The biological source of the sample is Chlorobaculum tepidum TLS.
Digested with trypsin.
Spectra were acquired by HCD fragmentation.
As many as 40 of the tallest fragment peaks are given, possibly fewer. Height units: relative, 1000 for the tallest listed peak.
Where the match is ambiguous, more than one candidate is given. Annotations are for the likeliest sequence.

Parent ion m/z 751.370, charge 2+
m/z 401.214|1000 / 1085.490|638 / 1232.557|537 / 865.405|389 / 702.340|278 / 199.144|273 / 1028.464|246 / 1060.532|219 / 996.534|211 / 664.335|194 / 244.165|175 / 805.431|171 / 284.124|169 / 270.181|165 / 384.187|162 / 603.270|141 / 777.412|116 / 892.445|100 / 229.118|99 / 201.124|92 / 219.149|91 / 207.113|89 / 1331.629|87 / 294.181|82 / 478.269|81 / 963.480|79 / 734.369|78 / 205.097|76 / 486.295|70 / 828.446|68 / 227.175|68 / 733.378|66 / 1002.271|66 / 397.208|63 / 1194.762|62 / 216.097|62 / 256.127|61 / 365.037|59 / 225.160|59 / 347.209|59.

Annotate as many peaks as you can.
401.214 y3
603.270 y5
702.340 y6
865.405 y7
1028.464 y8
1085.490 y9
1232.557 y10
1331.629 y11
270.181 b3
384.187 y3-NH3
199.144 internal VV
205.097 internal FG

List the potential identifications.
AVVFGYYVSDPER
Match confidence: very high, 99%
Competing matches: n/a

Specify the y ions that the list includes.
y3, y5, y6, y7, y8, y9, y10 and y11.

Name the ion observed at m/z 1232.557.
At m/z 1232.557 the ion is y10, which denotes the last 10 residues (FGYYVSDPER), charge 1+.

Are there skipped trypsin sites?
None.